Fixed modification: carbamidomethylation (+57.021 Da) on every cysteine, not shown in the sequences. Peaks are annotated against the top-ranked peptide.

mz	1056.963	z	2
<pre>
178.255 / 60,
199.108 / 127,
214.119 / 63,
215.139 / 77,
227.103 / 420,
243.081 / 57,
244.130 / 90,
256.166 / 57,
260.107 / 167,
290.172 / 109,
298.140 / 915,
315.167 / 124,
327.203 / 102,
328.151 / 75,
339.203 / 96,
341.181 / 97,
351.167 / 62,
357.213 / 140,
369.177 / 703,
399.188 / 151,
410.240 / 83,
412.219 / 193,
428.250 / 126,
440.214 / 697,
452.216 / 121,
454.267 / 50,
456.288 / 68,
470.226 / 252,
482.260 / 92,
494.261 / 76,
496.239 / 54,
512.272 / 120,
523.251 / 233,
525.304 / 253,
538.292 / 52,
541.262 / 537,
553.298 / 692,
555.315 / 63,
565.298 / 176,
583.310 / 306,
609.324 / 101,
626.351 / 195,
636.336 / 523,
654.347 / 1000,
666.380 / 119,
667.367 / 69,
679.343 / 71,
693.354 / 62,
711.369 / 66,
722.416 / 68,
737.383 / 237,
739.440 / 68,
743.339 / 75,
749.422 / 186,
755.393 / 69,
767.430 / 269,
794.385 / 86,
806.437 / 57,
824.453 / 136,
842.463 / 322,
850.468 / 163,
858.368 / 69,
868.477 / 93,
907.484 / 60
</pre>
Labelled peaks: 243.081: b(2)-17, 260.107: b(2), 679.343: y(6)-64, 743.339: y(6), 858.368: y(7)
Likeliest peptide: MQMTMEQYLVDGTM(ox)YQK - 60%
Measured neutral mass: 2111.911 Da

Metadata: In terms of species, the sample is from Moorella thermoacetica ATCC 39073. Sample details: strain: ATCC 39073. Digestion: trypsin. Fragment spectra were generated by HCD and measured on Orbitrap Fusion Lumos.